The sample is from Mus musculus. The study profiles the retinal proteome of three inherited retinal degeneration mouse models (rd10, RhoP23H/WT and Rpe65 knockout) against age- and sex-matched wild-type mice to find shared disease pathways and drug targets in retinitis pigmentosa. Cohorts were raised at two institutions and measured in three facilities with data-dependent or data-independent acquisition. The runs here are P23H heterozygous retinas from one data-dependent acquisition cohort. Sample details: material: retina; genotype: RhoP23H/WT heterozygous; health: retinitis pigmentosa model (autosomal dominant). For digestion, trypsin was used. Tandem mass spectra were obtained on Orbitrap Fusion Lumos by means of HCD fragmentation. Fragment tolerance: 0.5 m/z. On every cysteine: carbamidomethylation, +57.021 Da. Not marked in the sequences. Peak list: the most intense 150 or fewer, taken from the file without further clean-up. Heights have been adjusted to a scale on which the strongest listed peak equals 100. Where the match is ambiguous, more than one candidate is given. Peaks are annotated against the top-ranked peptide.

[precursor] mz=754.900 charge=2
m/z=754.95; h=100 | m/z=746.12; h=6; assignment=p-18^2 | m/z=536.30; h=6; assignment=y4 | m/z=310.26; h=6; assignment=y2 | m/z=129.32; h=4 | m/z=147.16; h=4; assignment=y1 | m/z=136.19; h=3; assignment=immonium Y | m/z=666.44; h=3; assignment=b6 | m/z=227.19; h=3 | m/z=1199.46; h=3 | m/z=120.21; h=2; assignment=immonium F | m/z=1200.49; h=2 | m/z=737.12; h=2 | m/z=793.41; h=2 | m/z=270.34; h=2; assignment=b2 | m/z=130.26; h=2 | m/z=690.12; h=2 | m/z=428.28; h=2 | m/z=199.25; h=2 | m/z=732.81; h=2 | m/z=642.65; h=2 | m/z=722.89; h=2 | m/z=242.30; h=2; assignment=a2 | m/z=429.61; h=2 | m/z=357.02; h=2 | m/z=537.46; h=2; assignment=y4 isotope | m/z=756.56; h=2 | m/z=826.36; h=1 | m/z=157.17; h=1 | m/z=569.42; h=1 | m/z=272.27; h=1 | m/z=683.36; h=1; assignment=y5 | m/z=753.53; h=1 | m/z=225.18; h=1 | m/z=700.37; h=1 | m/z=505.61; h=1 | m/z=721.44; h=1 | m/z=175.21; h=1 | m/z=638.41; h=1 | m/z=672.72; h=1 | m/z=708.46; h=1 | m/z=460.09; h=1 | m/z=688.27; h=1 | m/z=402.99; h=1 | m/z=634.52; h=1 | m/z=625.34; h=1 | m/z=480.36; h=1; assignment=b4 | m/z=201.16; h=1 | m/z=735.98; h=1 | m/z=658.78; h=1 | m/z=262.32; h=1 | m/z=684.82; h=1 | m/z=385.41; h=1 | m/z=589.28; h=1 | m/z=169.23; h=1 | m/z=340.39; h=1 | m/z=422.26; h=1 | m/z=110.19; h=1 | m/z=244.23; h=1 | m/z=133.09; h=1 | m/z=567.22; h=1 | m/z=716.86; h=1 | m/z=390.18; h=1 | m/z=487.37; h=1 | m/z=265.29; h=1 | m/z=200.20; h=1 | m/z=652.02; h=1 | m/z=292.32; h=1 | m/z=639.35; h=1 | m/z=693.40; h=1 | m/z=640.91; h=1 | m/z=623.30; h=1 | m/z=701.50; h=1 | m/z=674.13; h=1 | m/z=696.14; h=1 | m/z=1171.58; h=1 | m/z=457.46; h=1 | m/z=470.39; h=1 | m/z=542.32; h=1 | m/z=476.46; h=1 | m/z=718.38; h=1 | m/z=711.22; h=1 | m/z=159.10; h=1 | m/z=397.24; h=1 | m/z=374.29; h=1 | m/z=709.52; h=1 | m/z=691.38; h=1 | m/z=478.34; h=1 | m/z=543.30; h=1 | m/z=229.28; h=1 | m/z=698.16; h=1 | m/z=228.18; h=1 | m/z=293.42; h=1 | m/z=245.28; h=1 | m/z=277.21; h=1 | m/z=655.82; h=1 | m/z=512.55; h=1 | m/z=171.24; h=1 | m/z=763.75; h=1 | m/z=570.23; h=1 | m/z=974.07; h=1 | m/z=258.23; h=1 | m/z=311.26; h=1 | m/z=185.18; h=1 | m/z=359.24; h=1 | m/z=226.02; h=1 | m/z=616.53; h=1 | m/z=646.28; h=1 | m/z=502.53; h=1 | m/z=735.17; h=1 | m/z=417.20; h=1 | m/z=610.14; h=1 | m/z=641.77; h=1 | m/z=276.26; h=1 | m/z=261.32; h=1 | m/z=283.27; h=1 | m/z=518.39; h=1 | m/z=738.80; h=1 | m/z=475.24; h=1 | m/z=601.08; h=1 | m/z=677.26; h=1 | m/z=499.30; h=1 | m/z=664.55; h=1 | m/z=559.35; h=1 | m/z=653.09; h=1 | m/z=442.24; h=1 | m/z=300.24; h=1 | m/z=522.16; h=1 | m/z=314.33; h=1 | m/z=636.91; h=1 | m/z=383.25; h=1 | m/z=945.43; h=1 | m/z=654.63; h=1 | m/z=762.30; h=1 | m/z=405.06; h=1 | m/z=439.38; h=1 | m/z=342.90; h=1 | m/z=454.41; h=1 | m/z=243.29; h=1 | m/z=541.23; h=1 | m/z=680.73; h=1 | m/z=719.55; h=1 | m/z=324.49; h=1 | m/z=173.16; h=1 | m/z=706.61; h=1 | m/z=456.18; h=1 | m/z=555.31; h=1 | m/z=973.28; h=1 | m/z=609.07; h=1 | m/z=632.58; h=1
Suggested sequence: RIPLSVCFPEYK (confident, 99%)
Modified residues: only the fixed ones; Formula: C70H109N17O18S; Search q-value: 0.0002; Protein's organism: Mus musculus; Precursor neutral mass: 1507.785 Da